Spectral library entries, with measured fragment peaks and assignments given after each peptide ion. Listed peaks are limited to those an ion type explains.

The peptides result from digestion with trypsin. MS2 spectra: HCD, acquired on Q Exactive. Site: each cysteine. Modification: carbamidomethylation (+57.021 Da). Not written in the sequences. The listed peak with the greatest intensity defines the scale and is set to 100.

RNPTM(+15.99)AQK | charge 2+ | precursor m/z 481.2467
147.115 25 y1
258.144 4 y2-NH3
271.152 4 b2
299.642 8 b5-H2O++
308.648 5 b5++
344.166 4 b6++
449.249 100 precursor-CH4SO++
472.739 15 precursor-NH3++
616.288 7 b5
623.329 4 b6-CH4SO
687.322 9 b6
751.385 6 b7-CH4SO
815.385 9 b7
Assignment confidence: fairly high, 95%

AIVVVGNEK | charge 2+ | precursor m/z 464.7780
72.082 36 imm. V
84.082 5 imm. K-NH3
86.097 50 imm. L/I
87.056 1 imm. N
129.103 6 y1-H2O
130.087 1 y1-NH3
147.113 3 y1
157.134 100 a2
171.149 22 internal-VV-CO
185.129 72 b2
185.164 3 internal-IV-CO
199.144 17 internal-VV
213.160 2 internal-IV
258.144 2 y2-H2O
276.155 4 y2
284.197 28 b3
298.213 1 internal-VVV
355.271 1 a4
373.170 1 y3-NH3
383.266 6 b4
390.197 4 y3
400.183 3 internal-VGNE
430.195 4 y4-NH3
447.220 30 y4
529.261 1 y5-NH3
546.289 59 y5
645.357 50 y6
744.425 54 y7
Assignment confidence: high, 99%

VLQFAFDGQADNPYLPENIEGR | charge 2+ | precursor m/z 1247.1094
175.119 5 y1
213.160 2 b2
232.141 7 y2
242.150 2 internal-LQ
249.160 3 internal-YL-CO
277.155 5 internal-YL
341.219 8 b3
361.183 6 y3
474.269 3 y4
488.293 2 b4
559.326 5 b5
588.311 5 y5
706.396 3 b6
797.381 3 y7-NH3
814.406 100 y7
821.423 3 b7
927.490 14 y8
1006.502 4 b9
1077.543 3 b10
1090.564 2 y9
1187.606 24 y10
1192.560 3 b11
1238.117 2 precursor-H2O++
1289.585 2 b12-NH3
1301.649 9 y11
1306.603 4 b12
1416.675 7 y12
1487.713 9 y13
1549.698 2 b14-NH3
1566.730 3 b14
1662.795 2 b15-NH3
1672.797 8 y15
1679.816 3 b15
1787.825 7 y16
1934.899 7 y17
2005.935 3 y18
2153.006 2 y19
Assignment confidence: high, 99%

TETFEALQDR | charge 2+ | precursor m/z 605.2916
84.045 5 imm. E-H2O
86.097 4 imm. L/I
101.072 4 imm. Q
102.056 5 imm. E
120.081 11 imm. F
175.119 21 y1
203.103 88 a2
213.087 6 b2-H2O
221.129 24 internal-TF-CO
231.097 78 b2
249.124 19 internal-TF
277.119 6 internal-FE
290.145 8 y2
314.134 18 b3-H2O
332.145 23 b3
348.155 2 internal-FEA
360.155 6 internal-ETF-H2O
378.167 5 internal-ETF
418.205 21 y3
449.205 2 internal-TFEA
451.218 2 a4
461.202 7 b4-H2O
479.217 2 b4
481.241 6 y8-H2O++
531.289 28 y4
590.247 3 b5-H2O
596.287 12 precursor-H2O++
602.326 65 y5
713.360 6 y6-H2O
731.369 73 y6
878.436 51 y7
961.477 3 y8-H2O
979.485 100 y8
Assignment confidence: high, 99%

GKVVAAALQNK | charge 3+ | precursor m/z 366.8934
84.045 5 imm. Q-NH3
84.082 18 imm. K-NH3
86.097 100 imm. L/I
87.056 9 imm. N
101.072 12 imm. Q
129.103 19 y1-H2O
130.087 9 y1-NH3
147.113 13 y1
186.123 8 b2
261.156 9 y2
371.204 8 y3-H2O
372.188 9 y3-NH3
389.215 16 y3
455.298 7 b5
502.296 11 y4
526.339 7 b6
573.338 6 y5
Assignment confidence: high, 99%